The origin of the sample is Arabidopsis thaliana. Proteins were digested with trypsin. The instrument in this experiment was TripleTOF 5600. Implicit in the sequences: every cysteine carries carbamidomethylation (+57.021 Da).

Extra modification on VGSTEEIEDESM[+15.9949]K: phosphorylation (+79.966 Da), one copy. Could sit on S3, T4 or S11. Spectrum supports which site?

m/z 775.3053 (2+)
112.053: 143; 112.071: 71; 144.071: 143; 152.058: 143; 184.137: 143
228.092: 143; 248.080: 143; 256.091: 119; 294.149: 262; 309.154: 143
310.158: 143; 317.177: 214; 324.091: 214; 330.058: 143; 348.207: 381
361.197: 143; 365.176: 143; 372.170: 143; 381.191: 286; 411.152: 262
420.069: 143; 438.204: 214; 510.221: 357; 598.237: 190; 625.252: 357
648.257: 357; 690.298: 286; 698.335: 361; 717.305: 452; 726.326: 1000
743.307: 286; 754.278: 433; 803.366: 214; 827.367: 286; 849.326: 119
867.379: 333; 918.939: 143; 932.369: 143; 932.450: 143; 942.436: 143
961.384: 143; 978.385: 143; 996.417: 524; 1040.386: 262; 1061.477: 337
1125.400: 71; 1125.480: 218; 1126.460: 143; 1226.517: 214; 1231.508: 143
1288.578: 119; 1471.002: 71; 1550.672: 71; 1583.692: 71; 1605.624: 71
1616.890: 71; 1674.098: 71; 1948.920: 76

Modification site S3, peptide VGS[+79.9663]TEEIEDESM[+15.9949]K. Ion evidence (b3+ at 324.091 and y10+ at 1226.517) fits S3, not T4. Take y4+ at 510.221, y6+ at 754.278 and y8+ at 996.417: this evidence fits S3 and not S11.

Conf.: high
Peak assignments: 294.149 [y2+], 324.091 [b3+], 510.221 [y4+], 625.252 [y5+], 648.257 [y11-H3PO4++], 690.298 [y6-CH4SO+], 698.335 [b7-H3PO4+], 726.326 [p-H3PO4++], 743.307 [p-CH4SO++], 754.278 [y6+], 827.367 [b8-H3PO4+], 867.379 [y7+], 996.417 [y8+], 1040.386 [b9+], 1125.480 [y9+], 1226.517 [y10+]